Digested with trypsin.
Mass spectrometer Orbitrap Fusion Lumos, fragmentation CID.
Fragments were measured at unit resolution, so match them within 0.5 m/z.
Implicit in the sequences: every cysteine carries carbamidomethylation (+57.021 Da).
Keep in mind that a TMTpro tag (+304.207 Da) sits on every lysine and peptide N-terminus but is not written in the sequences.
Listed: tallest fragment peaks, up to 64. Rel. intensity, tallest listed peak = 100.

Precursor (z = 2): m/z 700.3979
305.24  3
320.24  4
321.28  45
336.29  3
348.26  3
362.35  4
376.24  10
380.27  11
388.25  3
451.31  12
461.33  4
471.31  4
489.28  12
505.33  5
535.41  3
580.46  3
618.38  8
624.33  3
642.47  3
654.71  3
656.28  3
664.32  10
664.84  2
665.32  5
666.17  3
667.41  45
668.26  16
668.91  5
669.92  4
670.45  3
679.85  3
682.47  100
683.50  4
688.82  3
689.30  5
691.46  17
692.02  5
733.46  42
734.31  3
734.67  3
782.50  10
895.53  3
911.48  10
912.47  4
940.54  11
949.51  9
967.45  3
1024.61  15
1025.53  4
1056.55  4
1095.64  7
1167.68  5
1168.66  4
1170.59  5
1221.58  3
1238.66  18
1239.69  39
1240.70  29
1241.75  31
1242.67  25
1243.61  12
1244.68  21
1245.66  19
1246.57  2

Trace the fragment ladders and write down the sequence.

Charge 2+ and m/z 700.3979 put the neutral mass of the precursor at 1398.781 Da.

y ions in order from the C-terminus, measured from water plus a proton (19.018):
y1 451.31: +432.29 = K(+304.21)
y2 580.46: +129.15 = E
y3 667.41: +86.95 = S
y4 782.50: +115.09 = D
y5 911.48: +128.98 = E
y6 1024.61: +113.13 = L/I
Last y -> MH+ (whole peptide): 375.18 = A with the terminal +304.21

b ladder, starting at 1.007 for a proton, read from the N-terminus:
b1 376.24: +375.23 = A with the terminal +304.21
b2 489.28: +113.04 = L/I
b3 618.38: +129.10 = E
b4 733.46: +115.08 = D
b6 949.51: +216.05 = a gap that may be D + T, or E + S (this step gives no order)
From the last b ion up to MH+ less water: 432.27 = K(+304.21)

The matching peptide is ALEDSEK; 1398.785 Da is its calculated mass. The masses do not tell L from I, so that choice is not read from the ladders.

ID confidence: near certain
Fragment matches: {"a1": 348.26, "b1": 376.24, "y1": 451.31, "a2": 461.33, "b2-H2O": 471.31, "b2": 489.28, "y2": 580.46, "b3": 618.38, "y3": 667.41, "y3 iso1": 668.26, "prec-H2O^2+": 691.46, "b4": 733.46, "b4 iso1": 734.31, "y4": 782.50, "y5": 911.48, "y5 iso1": 912.47, "b6": 949.51, "y6": 1024.61, "y6 iso1": 1025.53}